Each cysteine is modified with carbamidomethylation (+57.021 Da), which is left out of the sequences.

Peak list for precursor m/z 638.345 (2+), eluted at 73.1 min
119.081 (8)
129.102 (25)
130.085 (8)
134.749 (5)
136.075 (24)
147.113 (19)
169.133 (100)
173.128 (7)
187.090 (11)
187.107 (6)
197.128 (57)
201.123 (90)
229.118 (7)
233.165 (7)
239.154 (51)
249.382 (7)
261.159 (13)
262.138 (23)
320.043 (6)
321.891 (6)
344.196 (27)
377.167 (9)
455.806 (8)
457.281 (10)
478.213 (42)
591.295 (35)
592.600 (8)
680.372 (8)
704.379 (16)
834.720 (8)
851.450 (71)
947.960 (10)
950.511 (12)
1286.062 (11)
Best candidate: DLPVFLITDDK (confident, 99%)
Modified residues: none | Monoisotopic mass: 1274.6758 Da | Explained intensity: 76% | Source protein: Hydrolyase, tartrate beta subunit/fumarate domain-containing protein, Fe-S type (HMPREF9195_01402, A0AA87TEQ4) | Position in protein: 529-539 | Precursor neutral mass: 1274.675 Da | Stretches of unproven order: D1-L2
Annotated peaks: 129.102 -> y_1-H2O; 130.085 -> y_1-NH3; 147.113 -> y_1; 169.133 -> internal-PV-CO; 197.128 -> internal-PV; 201.123 -> a_2; 229.118 -> b_2; 233.165 -> internal-FL-CO; 261.159 -> internal-FL; 262.138 -> y_2; 344.196 -> internal-PVF; 377.167 -> y_3; 457.281 -> internal-LPVF; 478.213 -> y_4; 591.295 -> y_5; 704.379 -> y_6; 851.450 -> y_7; 950.511 -> y_8

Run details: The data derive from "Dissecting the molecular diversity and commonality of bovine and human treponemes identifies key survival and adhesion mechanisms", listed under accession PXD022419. Recorded for this sample: material: cell pellet. Digestion of the proteins employed trypsin. MS instrument: Q Exactive.